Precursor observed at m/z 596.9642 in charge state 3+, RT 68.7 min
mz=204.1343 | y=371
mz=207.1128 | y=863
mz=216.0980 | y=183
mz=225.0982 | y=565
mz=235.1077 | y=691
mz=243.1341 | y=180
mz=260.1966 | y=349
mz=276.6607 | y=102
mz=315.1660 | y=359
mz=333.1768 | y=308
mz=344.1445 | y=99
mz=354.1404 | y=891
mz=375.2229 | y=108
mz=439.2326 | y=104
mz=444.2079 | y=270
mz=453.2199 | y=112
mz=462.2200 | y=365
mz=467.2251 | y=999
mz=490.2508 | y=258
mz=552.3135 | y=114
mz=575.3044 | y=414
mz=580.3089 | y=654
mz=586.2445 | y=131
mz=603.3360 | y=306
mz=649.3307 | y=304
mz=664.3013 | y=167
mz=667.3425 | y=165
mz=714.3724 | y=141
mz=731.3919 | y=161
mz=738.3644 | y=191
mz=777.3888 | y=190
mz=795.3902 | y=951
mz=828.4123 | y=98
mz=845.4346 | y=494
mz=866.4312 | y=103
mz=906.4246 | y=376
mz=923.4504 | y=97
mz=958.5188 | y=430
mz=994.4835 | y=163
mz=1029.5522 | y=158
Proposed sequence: SHELISQAQGYLEEGK
Confidence: near certain
PTMs: none
Chemical formula: C77H121N21O28
Monoisotopic mass: 1787.8690 Da
Precursor mass error: +1.0 ppm
Matched intensity: 56%
Bonds covered: 11 of 15
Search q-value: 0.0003
Protein: Type-4 ice-structuring protein LS-12 (AFP4, B5XDA4)
Residues the ladder does not order: S1-H2, Q7-A8, Q9-G10, G15-K16
Fragment ions:
* 204.1343 = y2+
* 216.0980 = internal SQ
* 225.0982 = b2+
* 243.1341 = internal EL
* 315.1660 = y3-H2O+
* 333.1768 = y3+
* 354.1404 = b3+
* 439.2326 = a4+
* 444.2079 = y4-H2O+
* 453.2199 = y8-H2O++
* 462.2200 = y4+
* 467.2251 = b4+
* 552.3135 = a5+
* 575.3044 = y5+
* 580.3089 = b5+
* 649.3307 = b6-H2O+
* 667.3425 = b6+
* 738.3644 = y6+
* 777.3888 = b7-H2O+
* 866.4312 = b8+
* 906.4246 = y8-NH3+
* 923.4504 = y8+
Apparently also in the isolation window: YALNQIDDIK (2+), giving b2+ 235.1077, y2+ 260.1966, y3+ 375.2229, y4+ 490.2508, y5+ 603.3360, y6+ 731.3919, y7+ 845.4346, y8+ 958.5188, y9+ 1029.5522

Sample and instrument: Source species: Salmo salar. Conditions of this sample: material: blood plasma. Digestion: trypsin. Spectrometer: Q Exactive.